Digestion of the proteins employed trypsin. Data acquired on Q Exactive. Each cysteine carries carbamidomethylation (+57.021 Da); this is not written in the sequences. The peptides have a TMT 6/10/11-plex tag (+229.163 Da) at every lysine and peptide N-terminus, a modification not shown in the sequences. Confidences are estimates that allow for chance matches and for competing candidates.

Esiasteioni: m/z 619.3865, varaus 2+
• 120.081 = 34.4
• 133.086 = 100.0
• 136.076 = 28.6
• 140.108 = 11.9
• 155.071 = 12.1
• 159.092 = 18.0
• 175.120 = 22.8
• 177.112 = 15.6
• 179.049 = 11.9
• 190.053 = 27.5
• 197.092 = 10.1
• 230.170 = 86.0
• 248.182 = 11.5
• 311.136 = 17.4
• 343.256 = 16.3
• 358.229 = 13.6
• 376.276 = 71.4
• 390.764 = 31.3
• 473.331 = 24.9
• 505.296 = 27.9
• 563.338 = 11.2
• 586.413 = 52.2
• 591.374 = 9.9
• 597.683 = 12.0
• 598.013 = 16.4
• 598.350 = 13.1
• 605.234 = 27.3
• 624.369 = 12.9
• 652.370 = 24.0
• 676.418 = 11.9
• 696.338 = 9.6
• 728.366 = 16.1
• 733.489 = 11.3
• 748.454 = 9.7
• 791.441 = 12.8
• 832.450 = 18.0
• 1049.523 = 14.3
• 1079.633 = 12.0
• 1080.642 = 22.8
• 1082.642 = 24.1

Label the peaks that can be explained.
m/z 376.276: y1
m/z 586.413: y3
m/z 733.489: y4
m/z 358.229: b2
m/z 505.296: b3
m/z 652.370: b4
m/z 624.369: a4
m/z 120.081: F immonium
m/z 230.170: tag ion

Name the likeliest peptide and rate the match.
GAFFPLK
Assignment confidence: 0.90

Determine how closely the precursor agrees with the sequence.
Calculation gives m/z 619.3891, hence an error of -4.2 ppm.